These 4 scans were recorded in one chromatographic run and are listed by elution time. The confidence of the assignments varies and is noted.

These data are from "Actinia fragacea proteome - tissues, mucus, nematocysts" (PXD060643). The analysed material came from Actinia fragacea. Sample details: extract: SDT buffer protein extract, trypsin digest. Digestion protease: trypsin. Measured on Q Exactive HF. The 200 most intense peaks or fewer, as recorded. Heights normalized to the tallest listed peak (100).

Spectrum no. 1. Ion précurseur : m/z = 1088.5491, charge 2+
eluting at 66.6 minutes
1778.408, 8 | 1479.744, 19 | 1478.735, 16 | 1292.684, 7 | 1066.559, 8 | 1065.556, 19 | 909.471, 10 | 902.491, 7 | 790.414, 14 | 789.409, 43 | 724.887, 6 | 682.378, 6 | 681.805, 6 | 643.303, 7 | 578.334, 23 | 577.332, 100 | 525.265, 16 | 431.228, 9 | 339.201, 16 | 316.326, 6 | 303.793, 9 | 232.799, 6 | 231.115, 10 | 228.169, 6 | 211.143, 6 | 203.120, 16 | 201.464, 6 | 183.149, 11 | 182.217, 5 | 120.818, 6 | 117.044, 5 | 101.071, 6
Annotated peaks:
101.071	Q immonium
183.149	internal-PI-CO
203.120	a2+
211.143	internal-PI
231.115	b2+
339.201	internal-PIQ
431.228	internal-PGYL
525.265	internal-PIQGE
577.332	y5+
578.334	y5+ isotope
643.303	internal-PDPGYL
789.409	y7+
790.414	y7+ isotope
902.491	y8+
1065.556	y9+
1066.559	y9+ isotope
1292.684	y12+
1478.735	y14+
1479.744	y14+ isotope
Match: MVEPIQGEAGVYIPDPGYLK
P(correct): 0.90
Calculated mass: 2175.0922 Da
Share of listed intensity explained: 80%
Measured neutral mass: 2175.084 Da

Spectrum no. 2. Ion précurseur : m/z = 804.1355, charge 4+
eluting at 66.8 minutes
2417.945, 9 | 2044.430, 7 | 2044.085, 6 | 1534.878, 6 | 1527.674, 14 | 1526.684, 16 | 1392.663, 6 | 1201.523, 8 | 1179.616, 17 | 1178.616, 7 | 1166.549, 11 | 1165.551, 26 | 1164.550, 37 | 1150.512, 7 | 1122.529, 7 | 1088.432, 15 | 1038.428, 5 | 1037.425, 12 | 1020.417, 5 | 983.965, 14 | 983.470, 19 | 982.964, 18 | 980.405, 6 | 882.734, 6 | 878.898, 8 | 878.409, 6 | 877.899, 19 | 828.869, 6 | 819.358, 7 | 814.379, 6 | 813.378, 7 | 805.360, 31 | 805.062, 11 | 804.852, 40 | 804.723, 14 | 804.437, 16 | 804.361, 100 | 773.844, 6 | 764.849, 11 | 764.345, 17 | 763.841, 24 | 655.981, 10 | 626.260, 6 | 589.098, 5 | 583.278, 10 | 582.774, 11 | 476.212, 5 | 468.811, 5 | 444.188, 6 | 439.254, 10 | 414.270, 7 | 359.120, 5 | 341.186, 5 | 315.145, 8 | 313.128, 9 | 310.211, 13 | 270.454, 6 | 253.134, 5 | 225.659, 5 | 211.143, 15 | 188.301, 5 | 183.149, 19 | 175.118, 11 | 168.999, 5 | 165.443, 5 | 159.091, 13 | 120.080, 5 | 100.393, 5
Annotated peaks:
175.118	y1+
310.211	internal-IVP
439.254	internal-PIVE
763.841	y13++
764.345	y13++ isotope
764.849	y13++ 2nd isotope
813.378	y7+
814.379	y7+ isotope
819.358	y14-H2O++
877.899	y15++
980.405	b8+
982.964	y17++
983.470	y17++ isotope
983.965	y17++ 2nd isotope
1037.425	b9+
1038.428	b9+ isotope
1088.432	y9+
1150.512	b10+
1201.523	y10+
1526.684	y13+
1527.674	y13+ isotope
Match: YATIC(cam)QQN(deam)GIVPIVEPEVLC(cam)DGDHSLER
P(correct): 0.80
Next best: YATIC(cam)Q(deam)QNGIVPIVEPEVLC(cam)DGDHSLER (0.05); YATIC(cam)QQ(deam)NGIVPIVEPEVLC(cam)DGDHSLER (0.05)
Measured neutral mass: 3212.513 Da

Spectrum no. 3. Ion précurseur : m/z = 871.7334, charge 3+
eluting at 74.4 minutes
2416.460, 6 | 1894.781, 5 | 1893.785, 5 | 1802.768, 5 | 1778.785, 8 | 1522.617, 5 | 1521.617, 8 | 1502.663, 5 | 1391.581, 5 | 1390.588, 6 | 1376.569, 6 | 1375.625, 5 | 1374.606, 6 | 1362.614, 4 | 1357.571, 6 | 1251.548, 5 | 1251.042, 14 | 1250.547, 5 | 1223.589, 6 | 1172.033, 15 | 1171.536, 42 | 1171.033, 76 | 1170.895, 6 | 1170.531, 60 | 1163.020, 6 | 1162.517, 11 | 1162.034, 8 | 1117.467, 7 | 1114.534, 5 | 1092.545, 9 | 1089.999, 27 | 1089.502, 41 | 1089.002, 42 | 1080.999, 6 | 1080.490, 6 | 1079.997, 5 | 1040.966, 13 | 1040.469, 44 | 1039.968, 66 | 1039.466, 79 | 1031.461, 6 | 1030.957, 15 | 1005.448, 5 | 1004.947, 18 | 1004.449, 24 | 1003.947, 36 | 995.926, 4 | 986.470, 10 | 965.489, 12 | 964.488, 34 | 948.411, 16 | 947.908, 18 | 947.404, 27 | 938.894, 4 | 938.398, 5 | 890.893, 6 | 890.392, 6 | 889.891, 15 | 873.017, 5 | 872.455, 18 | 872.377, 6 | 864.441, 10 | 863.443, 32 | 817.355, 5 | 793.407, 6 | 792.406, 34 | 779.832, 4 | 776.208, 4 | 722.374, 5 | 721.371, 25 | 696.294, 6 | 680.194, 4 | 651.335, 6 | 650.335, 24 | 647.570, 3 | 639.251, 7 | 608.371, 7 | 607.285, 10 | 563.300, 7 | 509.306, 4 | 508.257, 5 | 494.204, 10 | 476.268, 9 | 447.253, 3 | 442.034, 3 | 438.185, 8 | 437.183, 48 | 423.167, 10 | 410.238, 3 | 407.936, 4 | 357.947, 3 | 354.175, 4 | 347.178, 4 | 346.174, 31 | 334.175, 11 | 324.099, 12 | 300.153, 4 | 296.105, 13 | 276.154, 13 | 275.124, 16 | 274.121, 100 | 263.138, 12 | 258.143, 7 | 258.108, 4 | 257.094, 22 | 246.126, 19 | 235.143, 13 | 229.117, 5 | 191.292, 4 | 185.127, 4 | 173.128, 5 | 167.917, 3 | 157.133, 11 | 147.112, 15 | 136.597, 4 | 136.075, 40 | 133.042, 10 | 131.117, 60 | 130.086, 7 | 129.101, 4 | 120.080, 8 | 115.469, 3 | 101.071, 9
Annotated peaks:
101.071	Q immonium
120.080	F immonium
129.101	y1-H2O+
130.086	y1-NH3+
133.042	C(cam) immonium
136.075	Y immonium
147.112	y1+
157.133	internal-AL-CO
185.127	internal-AL
229.117	internal-LD
235.143	internal-YV-CO
246.126	a2+
258.108	internal-EQ
258.143	y2-H2O+
263.138	internal-YV
274.121	b2+
275.124	b2+ isotope
276.154	y2+
296.105	internal-C(cam)Y-CO
300.153	internal-ALD
324.099	internal-C(cam)Y
334.175	internal-YVA
423.167	internal-C(cam)YV
437.183	b3+
438.185	b3+ isotope
476.268	y4+
494.204	internal-C(cam)YVA
563.300	y5+
607.285	b5+
650.335	y6+
651.335	y6+ isotope
721.371	y7+
722.374	y7+ isotope
792.406	y8+
793.407	y8+ isotope
863.443	y9+
864.441	y9+ isotope
889.891	y16++
890.392	y16++ isotope
890.893	y16++ 2nd isotope
938.398	y17-H2O++
938.894	y17-H2O++ isotope
947.404	y17++
947.908	y17++ isotope
948.411	y17++ 2nd isotope
964.488	y10+
965.489	y10+ isotope
1003.947	y18++
1004.449	y18++ isotope
1004.947	y18++ 2nd isotope
1005.448	y18++ 3rd isotope
1030.957	y19-NH3++
1031.461	y19-NH3++ isotope
1039.466	y19++
1039.968	y19++ isotope
1040.469	y19++ 2nd isotope
1040.966	y19++ 3rd isotope
1079.997	y20-H2O++
1080.490	y20-H2O++ isotope
1080.999	y20-H2O++ 2nd isotope
1089.002	y20++
1089.502	y20++ isotope
1089.999	y20++ 2nd isotope
1092.545	y11+
1170.531	y21++
1171.033	y21++ isotope
1171.536	y21++ 2nd isotope
1172.033	y21++ 3rd isotope
1223.589	y12+
1250.547	y22++
1251.042	y22++ isotope
1251.548	y22++ 2nd isotope
1357.571	y13-NH3+
1374.606	y13+
1390.588	b11+
1391.581	b11+ isotope
1502.663	y14+
1521.617	b12+
1522.617	b12+ isotope
1778.785	y16+
Match: LC(cam)YVALDFEQEMQTAAASSSLEK plus a sodium ion in place of a proton (+21.982 Da), site not determined
P(correct): 0.90
Measured neutral mass: 2612.178 Da

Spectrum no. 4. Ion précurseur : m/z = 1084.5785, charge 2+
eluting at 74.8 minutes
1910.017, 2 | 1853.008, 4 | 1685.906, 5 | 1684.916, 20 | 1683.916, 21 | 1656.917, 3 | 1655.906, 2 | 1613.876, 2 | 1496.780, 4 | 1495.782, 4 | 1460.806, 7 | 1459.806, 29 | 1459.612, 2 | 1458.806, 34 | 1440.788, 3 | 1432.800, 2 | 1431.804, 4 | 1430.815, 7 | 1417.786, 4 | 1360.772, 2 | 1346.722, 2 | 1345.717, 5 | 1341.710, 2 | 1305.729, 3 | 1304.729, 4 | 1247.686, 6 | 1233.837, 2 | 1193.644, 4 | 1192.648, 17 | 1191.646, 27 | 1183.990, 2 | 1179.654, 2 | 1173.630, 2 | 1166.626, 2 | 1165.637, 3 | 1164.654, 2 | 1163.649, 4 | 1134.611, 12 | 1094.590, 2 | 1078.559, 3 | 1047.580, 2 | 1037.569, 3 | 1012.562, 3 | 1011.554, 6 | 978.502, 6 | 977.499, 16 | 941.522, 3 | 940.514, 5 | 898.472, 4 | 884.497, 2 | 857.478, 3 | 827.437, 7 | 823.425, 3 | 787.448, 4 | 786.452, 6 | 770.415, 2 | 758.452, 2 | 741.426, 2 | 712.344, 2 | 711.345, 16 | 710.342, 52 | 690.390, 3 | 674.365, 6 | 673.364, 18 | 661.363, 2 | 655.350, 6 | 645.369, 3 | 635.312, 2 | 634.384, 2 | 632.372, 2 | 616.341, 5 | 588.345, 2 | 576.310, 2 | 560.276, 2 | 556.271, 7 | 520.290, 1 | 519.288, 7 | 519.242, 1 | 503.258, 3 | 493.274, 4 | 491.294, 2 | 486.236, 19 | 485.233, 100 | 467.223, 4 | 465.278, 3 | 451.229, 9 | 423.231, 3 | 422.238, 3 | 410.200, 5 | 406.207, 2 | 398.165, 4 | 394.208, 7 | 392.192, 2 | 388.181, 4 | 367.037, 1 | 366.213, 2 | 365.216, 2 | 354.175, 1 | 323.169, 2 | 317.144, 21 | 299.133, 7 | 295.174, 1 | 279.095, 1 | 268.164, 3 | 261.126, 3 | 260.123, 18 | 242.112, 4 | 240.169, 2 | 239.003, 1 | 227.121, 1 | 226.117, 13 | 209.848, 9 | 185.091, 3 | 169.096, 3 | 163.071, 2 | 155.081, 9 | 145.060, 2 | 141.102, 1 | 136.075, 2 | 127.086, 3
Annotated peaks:
127.086	a2+
141.102	internal-AP-CO
145.060	y2-H2O+
155.081	b2+
163.071	y2+
169.096	internal-AP
185.091	internal-PS
226.117	internal-PGA
227.121	internal-PGA isotope
242.112	y3-H2O+
260.123	y3+
261.126	y3+ isotope
268.164	internal-PGL
299.133	y4-H2O+
317.144	y4+
323.169	internal-PGAP
365.216	internal-PPGL
388.181	y5+
394.208	internal-PGAPA
406.207	b5+
410.200	internal-PAGPS
422.238	internal-PGLPG
451.229	internal-PGAPAG
467.223	y6-H2O+
485.233	y6+
486.236	y6+ isotope
493.274	internal-PGLPGA
503.258	b6+
519.288	internal-PGPPGL
520.290	internal-PGPPGL isotope
556.271	y7+
560.276	b7+
645.369	a8+
655.350	b8-H2O+
673.364	b8+
674.365	b8+ isotope
710.342	y9+
711.345	y9+ isotope
712.344	y9+ 2nd isotope
770.415	b9+
823.425	y10+
827.437	b10+
977.499	y12+
978.502	y12+ isotope
1078.559	b13+
1163.649	a14+
1164.654	a14+ isotope
1173.630	b14-H2O+
1191.646	b14+
1192.648	b14+ isotope
1193.644	b14+ 2nd isotope
1341.710	y16+
1345.717	b16+
1346.722	b16+ isotope
1430.815	a17+
1440.788	b17-H2O+
1458.806	b17+
1459.806	b17+ isotope
1460.806	b17+ 2nd isotope
1495.782	y18+
1496.780	y18+ isotope
1683.916	b20+
1684.916	b20+ isotope
1685.906	b20+ 2nd isotope
Match: GPPGPPGLPGPPGLPGLPGAPAGPSG
P(correct): 0.99
Calculated mass: 2167.1426 Da
Share of listed intensity explained: 79%
Measured neutral mass: 2167.142 Da